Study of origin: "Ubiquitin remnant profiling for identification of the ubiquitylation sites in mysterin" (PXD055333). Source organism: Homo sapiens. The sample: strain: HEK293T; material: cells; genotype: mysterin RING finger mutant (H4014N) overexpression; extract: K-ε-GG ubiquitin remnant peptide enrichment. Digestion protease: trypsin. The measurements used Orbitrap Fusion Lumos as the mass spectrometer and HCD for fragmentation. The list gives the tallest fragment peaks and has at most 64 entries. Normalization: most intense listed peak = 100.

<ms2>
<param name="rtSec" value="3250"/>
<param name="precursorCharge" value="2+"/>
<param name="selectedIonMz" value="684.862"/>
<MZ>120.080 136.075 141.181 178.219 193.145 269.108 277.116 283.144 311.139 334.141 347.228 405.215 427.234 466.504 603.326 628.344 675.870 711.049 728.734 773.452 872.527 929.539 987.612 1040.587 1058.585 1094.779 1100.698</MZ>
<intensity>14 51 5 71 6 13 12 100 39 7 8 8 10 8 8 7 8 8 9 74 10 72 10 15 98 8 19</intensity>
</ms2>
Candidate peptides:
#1 YFEGVSPK[+114.0429]SLK | more likely than not, 80%
#2 YFEGVSPKSLK[+114.0429] | less likely, 15%
The peaks do not settle the modification site.
Protein: DNA-dependent protein kinase catalytic subunit (PRKDC, P78527) | Protein positions: 682-692
Fragment ions, assuming the first:
a(2)	283.14
y(9)	1058.59
y(6)	773.45
y(8)	929.54
immonium Y	136.08
b(2)	311.14
y(9)-H2O	1040.59
immonium F	120.08
internal-FE	277.12
y(7)	872.53
y(3)	347.23
y(10)^2	603.33
internal-FEG	334.14